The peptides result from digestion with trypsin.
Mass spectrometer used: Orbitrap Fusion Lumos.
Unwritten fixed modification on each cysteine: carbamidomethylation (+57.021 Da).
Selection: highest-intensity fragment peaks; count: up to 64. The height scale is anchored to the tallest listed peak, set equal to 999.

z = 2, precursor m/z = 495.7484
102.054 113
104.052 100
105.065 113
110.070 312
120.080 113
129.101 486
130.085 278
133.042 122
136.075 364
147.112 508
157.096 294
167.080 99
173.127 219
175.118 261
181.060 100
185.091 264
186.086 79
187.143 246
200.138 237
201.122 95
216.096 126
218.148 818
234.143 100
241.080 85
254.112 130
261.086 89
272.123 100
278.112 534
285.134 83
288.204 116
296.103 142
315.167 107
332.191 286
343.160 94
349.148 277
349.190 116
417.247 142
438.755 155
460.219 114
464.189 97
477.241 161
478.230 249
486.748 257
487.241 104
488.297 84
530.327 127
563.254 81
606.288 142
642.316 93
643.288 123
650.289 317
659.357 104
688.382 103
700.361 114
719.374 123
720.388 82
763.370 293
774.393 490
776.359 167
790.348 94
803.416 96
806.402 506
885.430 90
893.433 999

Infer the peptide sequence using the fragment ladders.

With a charge of 2+, the precursor at m/z 495.7484 amounts to 989.482 Da as a neutral molecule.

y ions read from the C-terminal end; the starting point is water plus a proton (19.018):
y1 147.112: +128.094 = K
y2 218.148: +71.036 = A
y3 349.190: +131.042 = M
y4 477.241: +128.051 = Q
y5 606.288: +129.047 = E
y6 719.374: +113.086 = L/I
y7 806.402: +87.028 = S
y8 893.433: +87.031 = S
MH+ exceeds the last y ion by 97.06, corresponding to P

The b ladder begins at 1.007 (a proton) and is read from the N-terminus:
b2 185.091: +184.084 = a gap, perhaps P + S
b3 272.123: +87.032 = S

For the matched peptide, PSSLEQMAK, the calculated mass is 989.485 Da. Caveat: nothing in these steps tells L from I.

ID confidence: 0.99
Ion assignments:
| m/z | ion |
|---|---|
| 147.112 | y1 |
| 218.148 | y2 |
| 349.190 | y3 |
| 477.241 | y4 |
| 606.288 | y5 |
| 719.374 | y6 |
| 806.402 | y7 |
| 893.433 | y8 |
| 185.091 | b2 |
| 272.123 | b3 |
| 129.101 | y1-H2O |
| 130.085 | y1-NH3 |
| 200.138 | y2-H2O |
| 201.122 | y2-NH3 |
| 460.219 | y4-NH3 |
| 167.080 | b2-H2O |
| 254.112 | b3-H2O |
| 157.096 | a2 |
| 102.054 | immonium E |
| 104.052 | immonium M |